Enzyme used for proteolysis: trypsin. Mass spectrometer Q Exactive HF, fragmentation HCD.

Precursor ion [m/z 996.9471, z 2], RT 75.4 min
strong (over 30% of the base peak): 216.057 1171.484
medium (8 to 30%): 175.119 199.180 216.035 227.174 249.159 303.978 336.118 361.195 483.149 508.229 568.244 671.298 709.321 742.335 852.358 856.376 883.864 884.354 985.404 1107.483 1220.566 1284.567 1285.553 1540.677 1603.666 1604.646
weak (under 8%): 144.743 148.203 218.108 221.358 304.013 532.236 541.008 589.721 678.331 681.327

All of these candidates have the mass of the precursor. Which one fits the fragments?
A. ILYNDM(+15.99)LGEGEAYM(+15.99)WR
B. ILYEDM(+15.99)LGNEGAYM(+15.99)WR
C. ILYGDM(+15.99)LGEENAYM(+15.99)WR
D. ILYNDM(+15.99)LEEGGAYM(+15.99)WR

Option C, ILYGDM(+15.99)LGEENAYM(+15.99)WR.

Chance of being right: 0.99
Peak identities:
* 1171.484 = y9
* 227.174 = b2
* 199.180 = a2
* 883.864 = y14 2+
* 1107.483 = y9-CH4SO
* 856.376 = y6
* 985.404 = y7
* 709.321 = b6
* 361.195 = y2
* 175.119 = y1
* 1284.567 = y10
* 671.298 = y4
* 1603.666 = y13
* 336.118 = YGD internal
* 508.229 = y3
* 1220.566 = y10-CH4SO
* 742.335 = y5
* 681.327 = a6
* 678.331 = y5-CH4SO